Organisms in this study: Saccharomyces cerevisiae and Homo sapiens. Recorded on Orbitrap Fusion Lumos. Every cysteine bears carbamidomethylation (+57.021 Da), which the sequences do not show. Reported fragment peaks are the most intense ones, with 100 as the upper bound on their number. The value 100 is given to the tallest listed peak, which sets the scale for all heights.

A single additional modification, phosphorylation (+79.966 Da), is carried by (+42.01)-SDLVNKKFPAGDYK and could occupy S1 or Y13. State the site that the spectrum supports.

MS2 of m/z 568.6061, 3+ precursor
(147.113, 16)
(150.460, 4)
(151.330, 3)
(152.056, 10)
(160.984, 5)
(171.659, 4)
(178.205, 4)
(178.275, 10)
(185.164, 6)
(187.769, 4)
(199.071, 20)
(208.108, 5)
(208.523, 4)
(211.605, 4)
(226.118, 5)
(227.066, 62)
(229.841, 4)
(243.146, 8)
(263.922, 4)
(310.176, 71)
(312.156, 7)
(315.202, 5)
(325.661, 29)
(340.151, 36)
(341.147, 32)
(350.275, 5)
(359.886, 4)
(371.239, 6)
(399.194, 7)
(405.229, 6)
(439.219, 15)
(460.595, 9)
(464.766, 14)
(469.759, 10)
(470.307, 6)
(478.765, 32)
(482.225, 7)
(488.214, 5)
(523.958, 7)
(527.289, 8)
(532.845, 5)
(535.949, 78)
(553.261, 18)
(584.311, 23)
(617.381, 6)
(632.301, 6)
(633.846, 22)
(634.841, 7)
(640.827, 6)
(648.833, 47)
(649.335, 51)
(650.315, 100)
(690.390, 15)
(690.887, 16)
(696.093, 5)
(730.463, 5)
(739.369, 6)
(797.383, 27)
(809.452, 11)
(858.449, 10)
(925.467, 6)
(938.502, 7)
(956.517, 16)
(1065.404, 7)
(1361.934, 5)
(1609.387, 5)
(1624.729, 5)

y2 at 310.176, y6 2+ at 325.661 and y6 at 650.315 will fit S1 but will not fit Y13. The site turns out to be S1: (+42.01)-S(+79.97)DLVNKKFPAGDYK.

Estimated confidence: 99%
Ions assigned: 147.113: y1, 310.176: y2, 482.225: y4, 553.261: y5, 650.315: y6, 325.661: y6 2+, 797.383: y7, 399.194: y7 2+, 527.289: y9 2+, 584.311: y10 2+, 633.846: y11 2+, 690.390: y12 2+, 460.595: y12 3+, 632.301: y6-H2O, 227.066: b2-H3PO4, 340.151: b3-H3PO4, 439.219: b4-H3PO4, 809.452: b7-H3PO4, 405.229: b7-H3PO4 2+, 956.517: b8-H3PO4, 478.765: b8-H3PO4 2+, 648.833: b12-H3PO4 2+, 535.949: p-H3PO4 3+, 226.118: int. PAG, 243.146: int. NK, 341.147: int. PAGD, 371.239: int. NKK, 470.307: int. VNKK, 649.335: b12-H3PO4 2+ isotope, 690.887: y12 2+ isotope